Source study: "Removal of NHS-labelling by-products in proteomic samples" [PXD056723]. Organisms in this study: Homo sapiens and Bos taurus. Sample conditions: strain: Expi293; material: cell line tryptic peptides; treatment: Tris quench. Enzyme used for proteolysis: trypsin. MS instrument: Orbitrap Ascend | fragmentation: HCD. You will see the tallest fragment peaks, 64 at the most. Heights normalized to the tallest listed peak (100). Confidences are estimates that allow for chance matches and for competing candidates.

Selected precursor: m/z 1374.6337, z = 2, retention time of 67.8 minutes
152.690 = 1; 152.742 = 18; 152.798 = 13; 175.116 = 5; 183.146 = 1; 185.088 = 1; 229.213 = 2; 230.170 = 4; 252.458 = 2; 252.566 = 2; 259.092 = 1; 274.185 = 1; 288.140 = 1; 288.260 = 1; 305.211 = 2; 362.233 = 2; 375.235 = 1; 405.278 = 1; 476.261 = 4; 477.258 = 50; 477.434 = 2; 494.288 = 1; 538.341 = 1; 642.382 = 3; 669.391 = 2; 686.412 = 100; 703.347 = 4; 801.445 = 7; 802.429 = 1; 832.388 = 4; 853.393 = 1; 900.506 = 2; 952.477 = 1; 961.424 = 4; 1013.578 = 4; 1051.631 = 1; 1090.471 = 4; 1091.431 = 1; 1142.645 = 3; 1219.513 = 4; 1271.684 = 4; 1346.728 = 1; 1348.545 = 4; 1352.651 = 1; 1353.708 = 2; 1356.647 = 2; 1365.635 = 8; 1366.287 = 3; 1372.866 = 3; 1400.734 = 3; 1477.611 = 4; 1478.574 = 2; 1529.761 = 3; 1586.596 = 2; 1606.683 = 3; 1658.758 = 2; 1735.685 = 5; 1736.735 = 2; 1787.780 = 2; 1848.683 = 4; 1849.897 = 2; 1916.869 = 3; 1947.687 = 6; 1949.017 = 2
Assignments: 175.116 is y1 +R | 274.185 is y2 +V | 375.235 is y3 +T | 686.412 is y6 +PLT | 801.445 is y7 +D | 900.506 is y8 +V | 1013.578 is y9 +L | 1142.645 is y10 +E | 1271.684 is y11 +E | 1400.734 is y12 +E | 1529.761 is y13 +E | 1916.869 is y16 +EEE | 362.233 is b1 +(tmtpro)-G | 477.258 is b2 +D | 703.347 is b4 +PE | 832.388 is b5 +E | 961.424 is b6 +E | 1090.471 is b7 +E | 1219.513 is b8 +E | 1348.545 is b9 +E | 1477.611 is b10 +E | 1606.683 is b11 +E | 1735.685 is b12 +E | 669.391 is y6-NH3 | 1365.635 is prec-H2O++ | 259.092 is internal-EE | 305.211 is tag ion
Peptide call: (tmtpro)-GDPEEEEEEEEELVDPLTTVR [99%]
Elemental formula: C109[13C]7H183N25[15N]2O49; Share of listed intensity explained: 70%; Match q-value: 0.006; Peptide ends: one end was not made by the enzyme